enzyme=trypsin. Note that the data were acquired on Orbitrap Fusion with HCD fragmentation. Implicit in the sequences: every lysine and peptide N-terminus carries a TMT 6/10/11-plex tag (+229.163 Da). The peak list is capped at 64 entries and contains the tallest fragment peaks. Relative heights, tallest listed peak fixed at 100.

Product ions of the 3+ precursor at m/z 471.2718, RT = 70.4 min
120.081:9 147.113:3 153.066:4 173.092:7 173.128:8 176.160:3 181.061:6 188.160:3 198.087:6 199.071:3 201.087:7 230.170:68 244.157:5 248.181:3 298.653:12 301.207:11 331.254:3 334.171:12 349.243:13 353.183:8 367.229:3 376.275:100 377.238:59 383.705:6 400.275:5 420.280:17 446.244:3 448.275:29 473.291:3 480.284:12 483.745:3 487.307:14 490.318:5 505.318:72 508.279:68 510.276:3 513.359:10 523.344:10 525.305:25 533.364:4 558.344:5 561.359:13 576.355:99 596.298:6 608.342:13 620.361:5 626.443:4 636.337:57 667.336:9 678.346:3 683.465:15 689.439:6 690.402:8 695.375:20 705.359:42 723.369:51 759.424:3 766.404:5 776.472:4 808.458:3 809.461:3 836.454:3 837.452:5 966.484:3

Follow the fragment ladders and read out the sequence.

The precursor sits at m/z 471.2718 with charge 3+, so the neutral mass is 1410.794 Da.

The y ions, taken from the C-terminus, build up from water plus a proton (19.018):
y1 376.275: +357.257 = K(+229.16)
y2 505.318: +129.043 = E
y3 576.355: +71.037 = A
y4 689.439: +113.084 = L/I
y5 776.472: +87.033 = S
From: last y ion; to: whole peptide (MH+); difference: 635.33 = a gap of unknown composition

b ions in order from the N-terminus, measured from a proton (1.007):
b1 377.238: +376.231 = F with the terminal +229.16
b2 508.279: +131.041 = M
b3 636.337: +128.058 = Q
b4 723.369: +87.032 = S
b5 836.454: +113.085 = L/I
Taking water and the last b ion from MH+ leaves 557.34 = a gap of unknown composition

The matched peptide reads FMQSLAEK and has a calculated mass of 1410.795 Da. The masses do not tell L from I, so that choice is not read from the ladders.

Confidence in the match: confident, 99%
Matched peaks: 376.275: y1; 576.355: y3; 505.318: y2; 508.279: b2; 230.170: cleaved tag; 377.238: b1; 636.337: b3; 723.369: b4; 705.359: b4-18; 695.375: a4; 487.307: y2-18; 349.243: a1; 608.342: a3; 480.284: a2; 120.081: F immonium; 173.092: internal-AE-28; 201.087: internal-AE; 689.439: y4; 244.157: y2-18^2+; 558.344: y3-18; 776.472: y5; 836.454: b5; 809.461: a5 13C; 808.458: a5